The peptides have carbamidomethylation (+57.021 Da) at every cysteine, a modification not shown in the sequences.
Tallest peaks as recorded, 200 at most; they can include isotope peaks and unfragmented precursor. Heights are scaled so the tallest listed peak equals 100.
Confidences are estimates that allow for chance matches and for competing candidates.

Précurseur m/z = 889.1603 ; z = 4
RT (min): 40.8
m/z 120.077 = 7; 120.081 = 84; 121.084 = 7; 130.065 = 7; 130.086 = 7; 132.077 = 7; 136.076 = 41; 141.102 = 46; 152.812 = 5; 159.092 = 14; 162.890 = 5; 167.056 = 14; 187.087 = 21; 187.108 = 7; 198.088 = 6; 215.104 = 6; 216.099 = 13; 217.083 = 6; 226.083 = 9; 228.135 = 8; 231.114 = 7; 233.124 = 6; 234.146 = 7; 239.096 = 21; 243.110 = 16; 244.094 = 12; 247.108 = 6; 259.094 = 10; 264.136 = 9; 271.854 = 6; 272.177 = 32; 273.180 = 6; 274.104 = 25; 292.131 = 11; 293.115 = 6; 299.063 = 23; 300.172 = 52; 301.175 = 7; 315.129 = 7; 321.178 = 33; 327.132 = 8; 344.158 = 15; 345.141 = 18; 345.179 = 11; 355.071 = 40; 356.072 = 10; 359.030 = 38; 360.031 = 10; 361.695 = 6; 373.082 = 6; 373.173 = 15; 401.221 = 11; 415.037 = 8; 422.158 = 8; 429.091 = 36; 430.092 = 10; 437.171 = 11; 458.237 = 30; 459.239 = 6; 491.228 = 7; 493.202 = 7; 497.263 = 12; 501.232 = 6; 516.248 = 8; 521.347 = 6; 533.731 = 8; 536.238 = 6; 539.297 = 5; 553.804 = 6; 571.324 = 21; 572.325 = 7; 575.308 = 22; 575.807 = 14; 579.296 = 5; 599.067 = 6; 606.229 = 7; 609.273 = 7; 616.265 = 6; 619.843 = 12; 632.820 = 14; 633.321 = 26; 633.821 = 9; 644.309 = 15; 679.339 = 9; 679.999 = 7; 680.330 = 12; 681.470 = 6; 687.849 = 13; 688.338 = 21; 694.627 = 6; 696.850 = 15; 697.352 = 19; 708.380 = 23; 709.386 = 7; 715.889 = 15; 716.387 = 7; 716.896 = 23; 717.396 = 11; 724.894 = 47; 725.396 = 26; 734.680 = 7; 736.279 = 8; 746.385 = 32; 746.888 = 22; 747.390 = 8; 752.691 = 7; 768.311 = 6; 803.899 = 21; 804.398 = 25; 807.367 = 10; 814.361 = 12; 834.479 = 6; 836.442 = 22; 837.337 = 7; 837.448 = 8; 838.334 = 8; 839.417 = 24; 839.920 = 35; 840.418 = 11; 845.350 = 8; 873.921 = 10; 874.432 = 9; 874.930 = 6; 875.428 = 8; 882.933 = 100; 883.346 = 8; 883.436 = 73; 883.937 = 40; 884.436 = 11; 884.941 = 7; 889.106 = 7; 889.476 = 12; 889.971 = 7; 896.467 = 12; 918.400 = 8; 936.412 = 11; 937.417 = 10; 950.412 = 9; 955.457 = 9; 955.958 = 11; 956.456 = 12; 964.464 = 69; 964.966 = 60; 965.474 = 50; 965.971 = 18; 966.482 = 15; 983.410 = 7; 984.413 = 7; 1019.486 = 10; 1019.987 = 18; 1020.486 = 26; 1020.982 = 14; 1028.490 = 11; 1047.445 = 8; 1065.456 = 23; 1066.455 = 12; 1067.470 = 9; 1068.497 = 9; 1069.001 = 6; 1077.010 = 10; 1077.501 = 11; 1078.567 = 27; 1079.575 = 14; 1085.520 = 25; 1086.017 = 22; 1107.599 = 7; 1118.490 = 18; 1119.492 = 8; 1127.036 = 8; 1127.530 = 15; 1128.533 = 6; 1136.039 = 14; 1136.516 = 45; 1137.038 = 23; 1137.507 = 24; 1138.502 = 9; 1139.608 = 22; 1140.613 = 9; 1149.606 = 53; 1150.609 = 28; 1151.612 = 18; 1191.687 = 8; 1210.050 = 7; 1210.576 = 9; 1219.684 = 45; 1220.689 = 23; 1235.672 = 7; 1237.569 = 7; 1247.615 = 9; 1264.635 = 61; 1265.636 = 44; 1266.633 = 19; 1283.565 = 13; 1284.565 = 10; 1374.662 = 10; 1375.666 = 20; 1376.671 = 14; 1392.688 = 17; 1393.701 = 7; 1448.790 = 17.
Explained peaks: 234.15 = y2; 321.18 = y3; 458.24 = y4; 571.32 = y5; 708.38 = y6; 836.44 = y7; 1078.57 = y9; 1149.61 = y10; 575.31 = y10++; 1264.64 = y11; 632.82 = y11++; 1392.69 = y12; 696.85 = y12++; 746.39 = y13++; 803.90 = y14++; 839.42 = y15++; 882.93 = y16++; 964.46 = y17++; 1028.49 = y18++; 1085.52 = y19++; 1136.04 = y20++; 300.17 = b2; 401.22 = b3; 516.25 = b4; 644.31 = b5; 807.37 = b6; 936.41 = b7; 1065.46 = b8; 1283.57 = b10; 1136.52 = b29+++; 130.09 = y1-NH3; 1247.62 = y11-NH3; 1375.67 = y12-NH3; 687.85 = y12-H2O++; 688.34 = y12-NH3++; 873.92 = y16-H2O++; 955.46 = y17-H2O++; 1019.49 = y18-H2O++; 1019.99 = y18-NH3++; 1077.01 = y19-NH3++; 1127.04 = y20-H2O++; 1127.53 = y20-NH3++; 918.40 = b7-H2O; 1047.45 = b8-H2O; 1118.49 = b9-H2O; 272.18 = a2; 187.11 = internal DV-CO; 198.09 = internal TN-H2O; 215.10 = internal DV; 216.10 = internal TN; 217.08 = internal TD; 228.14 = internal VQ; 243.11 = internal NQ; 244.09 = internal DQ; 259.09 = internal EE; 264.14 = internal QY-CO; 274.10 = internal SAD; 292.13 = internal QY; 293.12 = internal YE; 315.13 = internal QN[+0.9840]A; 327.13 = internal TDQ-H2O; 344.16 = internal TNQ; 345.14 = internal TDQ; 373.17 = internal SADV; 422.16 = internal YEE; 437.17 = internal YSAD; 491.23 = internal FTNQ; 120.08 = immonium F; 136.08 = immonium Y; 159.09 = immonium W; 121.08 = immonium F iso1; 273.18 = a2 iso1; 301.18 = b2 iso1; 459.24 = y4 iso1; 572.33 = y5 iso1; 575.81 = y10++ iso1; 697.35 = y12++ iso1; 709.39 = y6 iso1; 746.89 = y13++ iso1; 747.39 = y13++ iso2; 804.40 = y14++ iso1; 837.45 = y7 iso1; 839.92 = y15++ iso1; 840.42 = y15++ iso2; 883.44 = y16++ iso1; 883.94 = y16++ iso2; 884.44 = y16++ iso3; 937.42 = b7 iso1; 955.96 = y17-H2O++ iso1; 956.46 = y17-H2O++ iso2; 964.97 = y17++ iso1; 965.47 = y17++ iso2; 965.97 = y17++ iso3; 1020.49 = y18-NH3++ iso1; 1020.98 = y18-NH3++ iso2; 1066.46 = b8 iso1; 1079.58 = y9 iso1; 1086.02 = y19++ iso1; 1119.49 = b9-H2O iso1; 1150.61 = y10 iso1; 1151.61 = y10 iso2; 1265.64 = y11 iso1; 1266.63 = y11 iso2; 1284.57 = b10 iso1; 1376.67 = y12-NH3 iso1; 1393.70 = y12 iso1
Peptide call: LWTDQYEEAFTNQYSADVQN[+0.9840]ALEQHLHSSK
Probability correct: 99%
Modified residues: deamidation on N20; Calculated monoisotopic mass: 3552.6070 Da; Precursor mass error: +1.4 ppm; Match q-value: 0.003; Source protein: Histone-lysine N-methyltransferase SETD5 (SETD5, Q9C0A6); Location: 212-241; Species: Homo sapiens

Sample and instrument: Organism: Homo sapiens. Anti-FLAG immunoprecipitation of SETD5, SDS-PAGE band excision, in-gel tryptic digestion; nanoLC C18 on an Orbitrap Fusion Lumos with HCD and oxonium-ion-triggered EThcD, data-dependent acquisition. Recorded for this sample: strain: HEK293T; material: cells, anti-FLAG immunoprecipitate (SETD5 gel band); genotype: Flag-SETD5 and OGT overexpression; treatment: Thiamet-G (OGA inhibitor); extract: anti-FLAG immunoprecipitation, in-gel tryptic digest. The peptides come from proteins digested with trypsin. Tandem mass spectra were obtained on Orbitrap Fusion Lumos by means of HCD fragmentation.